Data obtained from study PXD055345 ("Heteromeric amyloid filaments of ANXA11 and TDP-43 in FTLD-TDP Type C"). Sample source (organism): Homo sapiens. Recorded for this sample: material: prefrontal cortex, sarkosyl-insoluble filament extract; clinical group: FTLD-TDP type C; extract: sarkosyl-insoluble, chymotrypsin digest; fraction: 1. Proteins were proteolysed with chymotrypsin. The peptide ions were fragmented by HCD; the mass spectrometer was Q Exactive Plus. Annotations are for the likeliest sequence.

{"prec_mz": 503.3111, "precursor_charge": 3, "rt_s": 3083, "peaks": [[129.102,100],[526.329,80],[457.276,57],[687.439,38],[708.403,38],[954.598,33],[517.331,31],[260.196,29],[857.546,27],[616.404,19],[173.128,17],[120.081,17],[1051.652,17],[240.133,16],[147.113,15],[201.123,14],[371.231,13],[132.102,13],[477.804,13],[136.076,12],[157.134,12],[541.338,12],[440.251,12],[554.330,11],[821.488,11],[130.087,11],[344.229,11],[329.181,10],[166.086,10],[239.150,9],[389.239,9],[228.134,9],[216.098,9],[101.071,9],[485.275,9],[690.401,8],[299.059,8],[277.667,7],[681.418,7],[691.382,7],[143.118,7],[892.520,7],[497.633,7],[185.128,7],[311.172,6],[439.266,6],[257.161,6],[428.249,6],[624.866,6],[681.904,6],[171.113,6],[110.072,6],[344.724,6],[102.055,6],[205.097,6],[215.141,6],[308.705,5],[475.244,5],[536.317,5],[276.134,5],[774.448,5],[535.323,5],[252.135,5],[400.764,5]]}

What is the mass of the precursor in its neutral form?
With 1.00728 as the proton mass, (m/z − 1.00728) × 3 = 1506.911 Da.

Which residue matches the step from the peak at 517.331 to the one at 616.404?
The gap is 99.073, which matches valine (V), residue mass 99.068.

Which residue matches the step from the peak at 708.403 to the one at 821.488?
They sit 113.085 apart, and that matches leucine or isoleucine (L/I) (residue mass 113.084).

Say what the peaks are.
129.10	y1-H2O
526.33	y10++
457.28	b4
687.44	y6
708.40	b7
954.60	y9
517.33	y4
260.20	y2
857.55	y8
616.40	y5
173.13	int(SL-CO)
120.08	b2-H2O++
1051.65	y10
240.13	b2-NH3
147.11	y1
201.12	int(SL)
371.23	y3-H2O
477.80	y9++
157.13	int(LA-CO)
440.25	b4-NH3
554.33	b5
821.49	b8
130.09	y1-NH3
329.18	int(QSL)
239.15	b2-H2O
389.24	y3
216.10	int(QS)
101.07	immonium Q
277.67	b5++
681.42	b13++
691.38	b7-NH3
143.12	int(GL-CO)
892.52	b9
497.63	p-NH3+++
185.13	int(LA)
311.17	int(QSL-H2O)
439.27	b4-H2O
257.16	b2
428.25	int(AVKE)
624.87	b12++
681.90	y13-NH3++
171.11	int(GL)
102.06	immonium E
308.71	y5++
536.32	b5-H2O
535.32	int(PPGLAV)
252.14	int(PPG)
400.76	y7++

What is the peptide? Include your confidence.
- KQSLPPGLAVKELK, 99%

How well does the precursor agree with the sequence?
The error is -1.3 ppm relative to the theoretical m/z of 503.3117.

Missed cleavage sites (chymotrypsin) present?
2: after L8 and L13.

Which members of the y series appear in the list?
y1, y2, y3, y4, y5, y6, y7, y8, y9 and y10.